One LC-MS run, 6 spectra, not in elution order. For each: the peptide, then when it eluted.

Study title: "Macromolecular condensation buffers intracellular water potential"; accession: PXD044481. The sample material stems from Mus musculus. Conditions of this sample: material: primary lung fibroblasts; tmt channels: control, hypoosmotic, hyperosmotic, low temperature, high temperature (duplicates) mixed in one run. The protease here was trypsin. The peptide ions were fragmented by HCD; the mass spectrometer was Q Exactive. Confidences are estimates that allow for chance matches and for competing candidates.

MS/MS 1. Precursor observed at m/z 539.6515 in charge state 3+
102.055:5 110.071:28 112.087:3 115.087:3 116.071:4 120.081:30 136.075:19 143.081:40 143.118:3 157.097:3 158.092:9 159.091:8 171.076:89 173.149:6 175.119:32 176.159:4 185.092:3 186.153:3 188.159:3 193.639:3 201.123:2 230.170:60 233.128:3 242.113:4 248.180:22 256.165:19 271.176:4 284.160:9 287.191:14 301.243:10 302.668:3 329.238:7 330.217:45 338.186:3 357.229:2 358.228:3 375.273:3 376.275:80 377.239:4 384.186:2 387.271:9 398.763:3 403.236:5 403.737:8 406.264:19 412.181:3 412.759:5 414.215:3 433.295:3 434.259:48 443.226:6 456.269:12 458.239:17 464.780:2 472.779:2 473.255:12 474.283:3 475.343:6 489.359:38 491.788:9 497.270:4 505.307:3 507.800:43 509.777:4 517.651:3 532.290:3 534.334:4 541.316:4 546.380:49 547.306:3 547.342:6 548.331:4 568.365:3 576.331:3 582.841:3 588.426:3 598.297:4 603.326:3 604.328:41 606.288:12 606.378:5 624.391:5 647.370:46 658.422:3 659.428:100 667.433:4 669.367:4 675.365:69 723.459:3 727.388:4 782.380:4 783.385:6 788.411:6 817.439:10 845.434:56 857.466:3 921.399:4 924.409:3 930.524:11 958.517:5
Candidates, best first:
1. (tmt)-GFP(ox)GAP(ox)GLP(ox)GLK(tmt), probability 90%
Interpreted peaks: 120.081 F immonium, 143.081 P(ox)G-CO internal, 157.097 AP(ox)-CO internal, 171.076 P(ox)G internal, 185.092 AP(ox) internal, 230.170 whole tag, 242.113 P(ox)GA internal, 284.160 P(ox)GL internal, 287.191 b(1), 330.217 y(4)++, 376.275 y(1), 406.264 a(2), 412.181 P(ox)GAP(ox)G internal, 434.259 b(2), 489.359 y(2), 546.380 y(3), 547.306 b(3), 576.331 a(4), 604.328 b(4), 647.370 a(5), 659.428 y(4), 675.365 b(5), 788.411 b(6), 817.439 a(7), 845.434 b(7), 930.524 a(8), 958.517 b(8)
Eluted at 106.9 min

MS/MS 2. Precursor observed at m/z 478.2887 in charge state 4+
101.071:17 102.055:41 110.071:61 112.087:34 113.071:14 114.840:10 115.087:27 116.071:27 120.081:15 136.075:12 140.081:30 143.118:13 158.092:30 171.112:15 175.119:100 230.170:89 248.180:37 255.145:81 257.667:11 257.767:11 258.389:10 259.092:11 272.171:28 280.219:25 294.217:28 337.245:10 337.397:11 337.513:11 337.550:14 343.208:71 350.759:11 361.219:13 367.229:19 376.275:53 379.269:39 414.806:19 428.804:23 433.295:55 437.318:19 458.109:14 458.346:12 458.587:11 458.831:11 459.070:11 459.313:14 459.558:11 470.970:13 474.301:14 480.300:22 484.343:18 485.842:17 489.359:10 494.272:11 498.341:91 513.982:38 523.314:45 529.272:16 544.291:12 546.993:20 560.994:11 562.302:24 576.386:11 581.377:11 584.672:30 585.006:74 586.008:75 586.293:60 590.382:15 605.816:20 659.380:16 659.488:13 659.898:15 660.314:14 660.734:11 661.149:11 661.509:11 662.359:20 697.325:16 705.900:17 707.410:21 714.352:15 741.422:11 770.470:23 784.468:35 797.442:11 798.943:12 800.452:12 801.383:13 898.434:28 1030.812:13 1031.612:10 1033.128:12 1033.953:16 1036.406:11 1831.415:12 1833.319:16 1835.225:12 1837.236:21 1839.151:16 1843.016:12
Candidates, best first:
1. (tmt)-K(tmt)LGVRPSQGGEAPR, probability 99%
Interpreted peaks: 101.071 Q immonium, 102.055 E immonium, 112.087 R-NH3 immonium, 158.092 y(1)-NH3, 175.119 y(1), 230.170 whole tag, 255.145 y(2)-NH3, 272.171 y(2), 294.217 b(1)++, 343.208 y(3), 350.759 b(2)++, 379.269 b(3)++, 428.804 b(4)++, 480.300 b(10)+++, 498.341 b(5)-NH3++, 523.314 b(11)+++, 529.272 y(5), 546.993 b(12)+++, 586.293 y(6), 590.382 b(7)-NH3++, 605.816 y(12)++, 662.359 y(13)++, 697.325 y(7)-NH3, 714.352 y(7), 784.468 b(11)++, 801.383 y(8), 898.434 y(9)
Eluted at 55.0 min

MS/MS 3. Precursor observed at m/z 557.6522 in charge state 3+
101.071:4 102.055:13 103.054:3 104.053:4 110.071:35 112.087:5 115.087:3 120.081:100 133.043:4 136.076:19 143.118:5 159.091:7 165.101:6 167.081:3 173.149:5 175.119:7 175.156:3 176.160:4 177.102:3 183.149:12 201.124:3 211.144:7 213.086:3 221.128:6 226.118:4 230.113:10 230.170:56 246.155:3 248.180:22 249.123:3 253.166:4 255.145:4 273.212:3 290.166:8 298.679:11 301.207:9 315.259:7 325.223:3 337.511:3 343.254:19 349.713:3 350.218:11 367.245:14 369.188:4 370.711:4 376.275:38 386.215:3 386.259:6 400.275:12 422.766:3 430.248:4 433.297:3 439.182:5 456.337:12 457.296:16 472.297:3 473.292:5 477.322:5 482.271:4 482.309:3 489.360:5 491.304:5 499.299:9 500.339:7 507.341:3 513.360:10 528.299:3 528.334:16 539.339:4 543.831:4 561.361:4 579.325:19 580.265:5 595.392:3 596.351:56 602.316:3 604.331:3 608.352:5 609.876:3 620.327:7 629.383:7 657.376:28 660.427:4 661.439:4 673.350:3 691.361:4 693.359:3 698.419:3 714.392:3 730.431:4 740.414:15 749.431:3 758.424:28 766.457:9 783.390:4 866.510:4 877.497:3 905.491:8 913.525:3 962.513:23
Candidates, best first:
1. (tmt)-LNAETFGIPLRPN, probability 99%
Interpreted peaks: 102.055 E immonium, 112.087 R-NH3 immonium, 120.081 F immonium, 183.149 IP-CO internal, 211.144 IP internal, 213.086 y(2)-NH3, 221.128 TF-CO internal, 230.113 y(2), 230.170 whole tag, 249.123 TF internal, 290.166 y(5)-NH3++, 298.679 y(5)++, 315.259 a(1), 343.254 b(1), 367.245 PLR internal, 369.188 y(3)-NH3, 386.215 y(3), 457.296 b(2), 482.271 y(4)-NH3, 499.299 y(4), 500.339 a(3), 528.334 b(3), 579.325 y(5)-NH3, 596.351 y(5), 629.383 a(4), 657.376 b(4), 730.431 a(5), 740.414 b(5)-H2O, 749.431 y(7)-NH3, 758.424 b(5), 766.457 y(7), 877.497 a(6), 905.491 b(6), 913.525 y(8), 962.513 b(7)
Eluted at 131.0 min

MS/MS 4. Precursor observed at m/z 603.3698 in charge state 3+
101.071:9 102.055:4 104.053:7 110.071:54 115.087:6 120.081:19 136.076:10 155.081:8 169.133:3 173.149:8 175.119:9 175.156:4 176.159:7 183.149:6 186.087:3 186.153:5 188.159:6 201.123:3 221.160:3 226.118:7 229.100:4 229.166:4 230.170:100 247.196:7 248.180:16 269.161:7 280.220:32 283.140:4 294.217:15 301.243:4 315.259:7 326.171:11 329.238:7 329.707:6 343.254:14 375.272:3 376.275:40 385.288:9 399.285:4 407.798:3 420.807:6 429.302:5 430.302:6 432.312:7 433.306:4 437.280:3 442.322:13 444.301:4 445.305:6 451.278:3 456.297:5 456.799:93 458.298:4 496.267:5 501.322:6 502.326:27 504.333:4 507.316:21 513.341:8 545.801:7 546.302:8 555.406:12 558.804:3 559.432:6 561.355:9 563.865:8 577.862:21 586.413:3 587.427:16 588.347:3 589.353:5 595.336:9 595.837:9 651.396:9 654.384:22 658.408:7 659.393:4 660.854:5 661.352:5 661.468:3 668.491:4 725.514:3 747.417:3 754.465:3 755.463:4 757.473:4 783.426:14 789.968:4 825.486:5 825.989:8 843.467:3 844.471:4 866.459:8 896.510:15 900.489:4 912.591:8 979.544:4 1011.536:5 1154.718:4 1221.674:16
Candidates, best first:
1. (tmt)-K(tmt)PLDIEFMK(tmt), probability 99%
Interpreted peaks: 102.055 E immonium, 104.053 M immonium, 120.081 F immonium, 230.170 whole tag, 294.217 b(1)++, 326.171 PLD internal, 376.275 y(1), 399.285 b(3)++, 456.799 b(4)++, 504.333 b(5)-H2O++, 507.316 y(2), 513.341 b(5)++, 559.432 a(1), 577.862 b(6)++, 587.427 b(1), 651.396 b(7)++, 654.384 y(3), 783.426 y(4), 896.510 y(5), 912.591 b(4), 1011.536 y(6), 1154.718 b(6), 1221.674 y(8)
Eluted at 128.0 min

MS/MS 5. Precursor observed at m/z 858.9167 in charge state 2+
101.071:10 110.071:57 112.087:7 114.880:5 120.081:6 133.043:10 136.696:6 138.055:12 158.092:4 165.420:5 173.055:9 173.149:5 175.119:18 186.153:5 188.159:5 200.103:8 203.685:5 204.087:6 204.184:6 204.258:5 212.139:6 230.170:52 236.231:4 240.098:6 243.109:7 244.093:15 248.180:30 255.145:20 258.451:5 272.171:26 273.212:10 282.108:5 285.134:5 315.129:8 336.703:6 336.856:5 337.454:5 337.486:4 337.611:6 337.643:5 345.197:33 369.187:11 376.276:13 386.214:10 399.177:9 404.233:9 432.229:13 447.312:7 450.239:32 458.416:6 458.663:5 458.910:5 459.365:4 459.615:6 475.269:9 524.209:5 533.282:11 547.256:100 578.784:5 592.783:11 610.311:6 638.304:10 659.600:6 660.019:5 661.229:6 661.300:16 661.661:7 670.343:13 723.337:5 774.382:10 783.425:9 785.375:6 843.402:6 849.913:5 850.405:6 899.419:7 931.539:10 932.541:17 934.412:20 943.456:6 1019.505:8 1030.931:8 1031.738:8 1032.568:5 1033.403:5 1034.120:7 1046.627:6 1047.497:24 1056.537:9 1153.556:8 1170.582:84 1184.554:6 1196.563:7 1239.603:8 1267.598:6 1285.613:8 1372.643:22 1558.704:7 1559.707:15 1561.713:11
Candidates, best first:
1. (tmt)-DSN(deam)NLC(cam)LHFNPR, probability 99%
Interpreted peaks: 110.071 H immonium, 112.087 R-NH3 immonium, 120.081 F immonium, 133.043 C(cam) immonium, 158.092 y(1)-NH3, 175.119 y(1), 230.170 whole tag, 255.145 y(2)-NH3, 272.171 y(2), 285.134 HF internal, 345.197 b(1), 369.187 y(3)-NH3, 386.214 y(3), 399.177 HFN internal, 404.233 a(2), 432.229 b(2), 533.282 y(4), 547.256 b(3), 592.783 b(8)++, 661.300 b(4), 670.343 y(5), 723.337 b(10)++, 774.382 b(5), 783.425 y(6), 849.913 precursor-H2O++, 850.405 precursor-NH3++, 934.412 b(6), 943.456 y(7), 1019.505 a(7), 1047.497 b(7), 1056.537 y(8), 1153.556 y(9)-NH3, 1170.582 y(9), 1184.554 b(8), 1285.613 y(10), 1372.643 y(11)
Eluted at 84.2 min

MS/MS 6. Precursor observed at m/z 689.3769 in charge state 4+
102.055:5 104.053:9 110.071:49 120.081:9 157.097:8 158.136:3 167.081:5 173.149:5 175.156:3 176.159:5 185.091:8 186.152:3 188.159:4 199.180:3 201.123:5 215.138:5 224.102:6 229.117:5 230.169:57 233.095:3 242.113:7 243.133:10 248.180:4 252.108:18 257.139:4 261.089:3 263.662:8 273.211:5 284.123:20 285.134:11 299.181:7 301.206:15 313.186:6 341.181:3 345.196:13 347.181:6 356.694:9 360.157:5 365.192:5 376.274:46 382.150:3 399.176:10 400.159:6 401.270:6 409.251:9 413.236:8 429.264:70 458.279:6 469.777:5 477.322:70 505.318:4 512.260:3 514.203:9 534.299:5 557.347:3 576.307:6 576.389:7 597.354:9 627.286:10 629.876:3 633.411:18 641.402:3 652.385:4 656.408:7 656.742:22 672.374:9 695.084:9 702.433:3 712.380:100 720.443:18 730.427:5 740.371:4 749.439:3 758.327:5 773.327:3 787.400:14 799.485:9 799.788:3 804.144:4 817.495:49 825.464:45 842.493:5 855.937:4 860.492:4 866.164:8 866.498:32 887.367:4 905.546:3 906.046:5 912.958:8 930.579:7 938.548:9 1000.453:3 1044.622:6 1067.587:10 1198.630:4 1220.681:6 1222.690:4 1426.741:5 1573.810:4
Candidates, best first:
1. (tmt)-AQPADLLEMLDFHNLPSGVTK(tmt), probability 99%
Interpreted peaks: 102.055 E immonium, 104.053 M immonium, 110.071 H immonium, 120.081 F immonium, 157.097 GV internal, 167.081 PS-H2O internal, 185.091 PS internal, 201.123 VT internal, 215.138 LE-CO internal, 224.102 PSG-H2O internal, 229.117 DL internal, 230.169 whole tag, 233.095 EM-CO internal, 242.113 PSG internal, 243.133 LE internal, 252.108 HN internal, 257.139 FH-CO internal, 261.089 EM internal, 273.211 a(1), 284.123 PAD internal, 285.134 FH internal, 301.206 b(1), 341.181 PSGV internal, 360.157 MLD internal, 365.192 HNL internal, 376.274 y(1), 399.176 FHN internal, 400.159 DFH internal, 401.270 a(2), 409.251 y(6)++, 413.236 ADLL internal, 429.264 b(2), 477.322 y(2), 512.260 FHNL internal, 514.203 DFHN internal, 576.389 y(3), 597.354 b(4), 633.411 y(4), 702.433 y(5)-H2O, 712.380 b(5), 720.443 y(5), 799.485 y(6)-H2O, 817.495 y(6), 825.464 b(6), 855.937 b(13)++, 912.958 b(14)++, 930.579 y(7), 938.548 b(7), 1044.622 y(8), 1067.587 b(8), 1198.630 b(9), 1426.741 b(11), 1573.810 b(12)
Eluted at 145.6 min